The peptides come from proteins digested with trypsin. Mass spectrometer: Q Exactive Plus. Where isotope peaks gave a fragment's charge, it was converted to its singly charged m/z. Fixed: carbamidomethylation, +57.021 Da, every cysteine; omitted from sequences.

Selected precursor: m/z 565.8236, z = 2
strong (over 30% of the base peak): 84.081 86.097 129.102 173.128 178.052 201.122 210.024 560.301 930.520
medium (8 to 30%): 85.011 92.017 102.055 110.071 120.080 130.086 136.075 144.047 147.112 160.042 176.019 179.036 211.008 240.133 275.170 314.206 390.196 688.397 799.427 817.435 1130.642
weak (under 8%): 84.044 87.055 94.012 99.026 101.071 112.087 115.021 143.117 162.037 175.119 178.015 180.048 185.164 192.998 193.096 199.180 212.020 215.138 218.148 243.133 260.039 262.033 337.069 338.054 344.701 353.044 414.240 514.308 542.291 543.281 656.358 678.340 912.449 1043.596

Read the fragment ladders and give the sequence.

A precursor at m/z 565.8236 with charge 2+ means a neutral mass of 1129.633 Da.

y series | from C-terminus | start H2O + H+ (19.018):
y1 147.112: +128.094 = K
y2 218.148: +71.036 = A
y3 275.170: +57.022 = G
y4 390.196: +115.026 = D
y6 560.301: +170.105 = maybe A + V, or G + L/I; order not shown
y7 688.397: +128.096 = K
y8 817.435: +129.038 = E
y9 930.520: +113.085 = L/I
y10 1043.596: +113.076 = L/I
Remaining mass between the last y ion and MH+: 87.04 = S

b ladder, starting at 1.007 for a proton, read from the N-terminus:
b2 201.122: +200.115 = maybe L/I + S, or T + V; order not shown
b3 314.206: +113.084 = L/I

What the steps support is SLLEK{170.105}DGAK; they leave the rest open. Any L could be I.

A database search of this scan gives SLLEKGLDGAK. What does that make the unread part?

Gap 170.105 -> GL (170.106)
The peptide's calculated mass is 1129.634 Da.

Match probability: 99%
Annotated peaks: 84.04 immonium E-H2O | 84.08 immonium K-NH3 | 86.10 immonium L/I | 102.06 immonium E | 129.10 y1-H2O | 130.09 y1-NH3 | 147.11 y1 | 173.13 a2 | 201.12 b2 | 215.14 LE-CO internal | 218.15 y2 | 243.13 LE internal | 275.17 y3 | 314.21 b3 | 344.70 y7^2 | 390.20 y4 | 542.29 y6-H2O | 560.30 y6 | 688.40 y7 | 799.43 y8-H2O | 817.44 y8 | 930.52 y9 | 1043.60 y10 | 1130.64 parent